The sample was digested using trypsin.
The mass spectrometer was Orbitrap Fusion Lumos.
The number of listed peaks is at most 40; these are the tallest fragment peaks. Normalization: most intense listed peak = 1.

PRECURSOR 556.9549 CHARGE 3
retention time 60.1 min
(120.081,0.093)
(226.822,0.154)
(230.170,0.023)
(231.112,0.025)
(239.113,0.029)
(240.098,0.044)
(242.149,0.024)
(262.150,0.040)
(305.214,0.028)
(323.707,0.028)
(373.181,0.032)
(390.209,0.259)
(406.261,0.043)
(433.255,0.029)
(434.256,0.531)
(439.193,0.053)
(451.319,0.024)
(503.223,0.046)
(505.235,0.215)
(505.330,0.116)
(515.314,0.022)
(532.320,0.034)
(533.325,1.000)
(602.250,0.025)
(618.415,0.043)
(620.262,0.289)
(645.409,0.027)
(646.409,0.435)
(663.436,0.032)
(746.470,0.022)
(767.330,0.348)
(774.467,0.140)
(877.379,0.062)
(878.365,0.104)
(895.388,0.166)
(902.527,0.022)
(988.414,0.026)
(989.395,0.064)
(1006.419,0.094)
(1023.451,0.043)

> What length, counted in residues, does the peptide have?
11 residues.

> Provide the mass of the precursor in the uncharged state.
Result 1667.843 Da; calc: (m/z − 1.00728) × 3.

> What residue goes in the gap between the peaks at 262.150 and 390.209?
Gap: 128.059 | Match: glutamine (Q) | Residue mass: 128.059

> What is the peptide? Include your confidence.
[TMTpro]-EVLQQFDDQSR
Estimated probability: 0.99

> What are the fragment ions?
533.325: b2, 434.256: b1, 646.409: b3, 767.330: y6, 620.262: y5, 390.209: y3, 505.235: y4, 895.388: y7, 774.467: b4, 505.330: a2, 878.365: y7-NH3, 1006.419: y8-NH3, 120.081: immonium F, 877.379: y7-H2O, 439.193: y7-H2O^2+, 503.223: y8-H2O^2+, 1023.451: y8, 618.415: a3, 406.261: a1, 262.150: y2, 373.181: y3-NH3, 305.214: tag ion, 602.250: y5-H2O, 242.149: internal LQ, 746.470: a4, 515.314: b2-H2O, 902.527: b5

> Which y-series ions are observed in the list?
y2, y3, y4, y5, y6, y7 and y8.

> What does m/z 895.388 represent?
m/z 895.388, ion y7, the last 7 residues (QFDDQSR), charge 1+.

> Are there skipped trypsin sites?
No missed cleavages.